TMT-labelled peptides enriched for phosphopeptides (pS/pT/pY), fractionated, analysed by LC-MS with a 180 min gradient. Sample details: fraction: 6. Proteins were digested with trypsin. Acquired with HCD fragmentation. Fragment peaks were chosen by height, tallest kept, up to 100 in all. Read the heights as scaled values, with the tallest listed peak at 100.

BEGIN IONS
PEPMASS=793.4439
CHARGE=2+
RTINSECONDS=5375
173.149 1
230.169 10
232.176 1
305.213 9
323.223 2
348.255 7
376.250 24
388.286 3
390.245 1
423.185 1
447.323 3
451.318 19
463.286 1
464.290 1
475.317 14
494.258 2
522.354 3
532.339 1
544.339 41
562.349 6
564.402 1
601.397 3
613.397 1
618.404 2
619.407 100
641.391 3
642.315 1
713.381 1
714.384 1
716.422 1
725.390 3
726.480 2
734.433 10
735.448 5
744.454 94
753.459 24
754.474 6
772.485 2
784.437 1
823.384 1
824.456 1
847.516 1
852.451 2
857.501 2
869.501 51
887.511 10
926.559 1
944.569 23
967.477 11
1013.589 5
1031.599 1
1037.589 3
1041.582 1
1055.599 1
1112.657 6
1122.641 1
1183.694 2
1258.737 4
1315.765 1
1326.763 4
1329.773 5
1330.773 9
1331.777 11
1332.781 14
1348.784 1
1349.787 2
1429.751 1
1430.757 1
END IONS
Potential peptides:
1. [+304.2071]-AVS[+79.9663]PLDPAK[+304.2071] (99%)
PTMs: a TMTpro tag on the N-terminus, phosphorylation on S3 and a TMTpro tag on K9
Elemental formula: C56[13C]14H119N12[15N]4O22P
Matched intensity: 75%
Cleavages seen: 8 of 8
Precursor neutral mass: 1584.873 Da
Peak annotations: 305.21 is intact tag | 348.26 is a1 | 376.25 is b1 | 447.32 is a2 | 451.32 is y1 | 475.32 is b2 | 494.26 is int(PLDPA) | 522.35 is y2 | 544.34 is b3-H3PO4 | 601.40 is y3-H2O | 619.41 is y3 | 641.39 is b4-H3PO4 | 642.32 is b3 | 716.42 is y4-H2O | 734.43 is y4 | 744.45 is prec-H3PO4++ | 754.47 is b5-H3PO4 | 784.44 is prec-H2O++ | 824.46 is a5 | 847.52 is y5 | 852.45 is b5 | 869.50 is b6-H3PO4 | 926.56 is y6-H2O | 944.57 is y6 | 967.48 is b6 | 1013.59 is y7-H3PO4 | 1037.59 is b8-H3PO4 | 1112.66 is y8-H3PO4